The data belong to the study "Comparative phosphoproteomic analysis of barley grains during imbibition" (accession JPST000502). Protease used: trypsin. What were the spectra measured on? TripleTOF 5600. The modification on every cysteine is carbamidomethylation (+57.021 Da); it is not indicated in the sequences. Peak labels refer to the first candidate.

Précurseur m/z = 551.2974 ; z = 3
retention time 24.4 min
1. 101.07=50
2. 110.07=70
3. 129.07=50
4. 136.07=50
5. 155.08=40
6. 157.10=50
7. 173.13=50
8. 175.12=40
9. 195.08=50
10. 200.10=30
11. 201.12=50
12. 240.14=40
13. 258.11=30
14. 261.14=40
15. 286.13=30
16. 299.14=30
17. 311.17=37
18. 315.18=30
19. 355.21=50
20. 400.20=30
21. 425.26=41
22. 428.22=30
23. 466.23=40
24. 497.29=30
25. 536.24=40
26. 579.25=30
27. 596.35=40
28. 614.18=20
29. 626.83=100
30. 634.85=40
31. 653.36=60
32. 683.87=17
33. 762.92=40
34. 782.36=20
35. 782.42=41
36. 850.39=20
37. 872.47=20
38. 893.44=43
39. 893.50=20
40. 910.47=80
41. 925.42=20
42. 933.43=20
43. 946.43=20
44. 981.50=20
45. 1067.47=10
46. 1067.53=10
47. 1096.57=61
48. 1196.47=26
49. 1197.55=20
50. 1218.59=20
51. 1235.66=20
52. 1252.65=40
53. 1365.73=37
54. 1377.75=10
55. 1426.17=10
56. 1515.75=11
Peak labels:
m/z 355.21: y3 +HAK
m/z 596.35: y5 +LQ
m/z 653.36: y6 +G
m/z 782.42: y7 +E
m/z 910.47: y8 +Q
m/z 1096.57: y10 +SV
m/z 1252.65: y12 +GV
m/z 626.83: y12²⁺
m/z 1365.73: y13 +L
m/z 129.07: b2 +GA
m/z 200.10: b3 +A
m/z 201.12: y2-NH3
m/z 466.23: y4-NH3
m/z 893.44: y8-NH3
m/z 1235.66: y12-NH3
m/z 981.50: b11-H2O
m/z 101.07: a2
m/z 258.11: int(QE)
m/z 428.22: int(QEGL)
m/z 110.07: imm(H)
Peptide call: GAASLGVSVQEGLQHAK (high)
Mods: none; Calculated monoisotopic mass: 1650.8689 Da; Mass error: +0.9 ppm; Share of listed intensity explained: 48%; Precursor neutral mass: 1650.870 Da; Residues whose order the peaks leave open: G1-A2, G6-V7, S8-V9, L13-Q14, H15-K17